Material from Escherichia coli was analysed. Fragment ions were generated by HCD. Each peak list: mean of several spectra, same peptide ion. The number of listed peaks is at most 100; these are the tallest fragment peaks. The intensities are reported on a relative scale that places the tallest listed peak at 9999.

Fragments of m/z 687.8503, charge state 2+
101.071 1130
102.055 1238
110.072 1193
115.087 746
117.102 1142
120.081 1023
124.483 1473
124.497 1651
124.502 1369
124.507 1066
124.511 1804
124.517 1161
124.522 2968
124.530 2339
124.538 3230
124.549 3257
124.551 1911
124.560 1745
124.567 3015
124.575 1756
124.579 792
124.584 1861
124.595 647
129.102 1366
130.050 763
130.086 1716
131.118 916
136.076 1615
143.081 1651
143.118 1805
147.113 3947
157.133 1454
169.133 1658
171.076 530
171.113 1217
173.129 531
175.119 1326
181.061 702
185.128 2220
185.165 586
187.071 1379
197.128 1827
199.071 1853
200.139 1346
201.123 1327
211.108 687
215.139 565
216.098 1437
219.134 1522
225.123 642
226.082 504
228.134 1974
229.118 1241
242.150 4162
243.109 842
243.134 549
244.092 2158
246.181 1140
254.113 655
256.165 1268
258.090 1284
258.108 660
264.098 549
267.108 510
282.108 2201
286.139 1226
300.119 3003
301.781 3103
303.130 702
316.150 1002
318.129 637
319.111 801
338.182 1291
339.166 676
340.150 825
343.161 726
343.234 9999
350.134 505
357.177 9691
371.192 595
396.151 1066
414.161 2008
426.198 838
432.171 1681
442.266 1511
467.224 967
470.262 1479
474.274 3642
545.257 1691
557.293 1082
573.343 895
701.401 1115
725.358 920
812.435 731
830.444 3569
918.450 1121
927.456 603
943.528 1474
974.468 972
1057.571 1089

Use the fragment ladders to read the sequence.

The precursor's neutral mass is 1373.686 Da, given m/z 687.8503 and charge 2+.

y series from the C-terminal end, starting value H2O + H+ (19.018):
y1 147.113: +128.095 = K
y2 246.181: +99.068 = V
y3 343.234: +97.053 = P
y4 474.274: +131.040 = M
y5 573.343: +99.069 = V
y6 701.401: +128.058 = Q
y7 830.444: +129.043 = E
y8 943.528: +113.084 = L/I
y9 1057.571: +114.043 = N
Gap between the last y ion and the whole peptide (MH+): 317.12 = a gap that may be M + W (this step gives no order)

b ladder from the N-terminus, baseline proton = 1.007:
b1 130.050: +129.043 = maybe E
b3 318.129: +188.079 = a gap that may be G + M, or S + T (this step gives no order)
b4 432.171: +114.042 = N
b5 545.257: +113.086 = L/I

Putting the steps together: (129.043 Da)(188.079 Da)NLEQVMPVK. This is not a full sequence. Any L could be I.

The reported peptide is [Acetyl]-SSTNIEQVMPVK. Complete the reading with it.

129.043 = [Acetyl]-S (calculated 129.043)
188.079 = ST (calculated 188.080)
Whole peptide: calculated 1373.686 Da, measured 1373.686.

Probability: 0.99
Peak annotations: y1 147.113; y2 246.181; y3 343.234; y4 474.274; y5 573.343; y6 701.401; y7 830.444; y8 943.528; y9 1057.571; b1 130.050; b3 318.129; b4 432.171; b5 545.257; y1-H2O 129.102; y1-NH3 130.086; y7-H2O 812.435; b2-H2O 199.071; b3-H2O 300.119; b4-H2O 414.161; a1 102.055; int(STN) 303.130; int(NIE-H2O) 339.166; int(NIE) 357.177; int(IEQ) 371.192; int(IEQV) 470.262; Imm-Q 101.071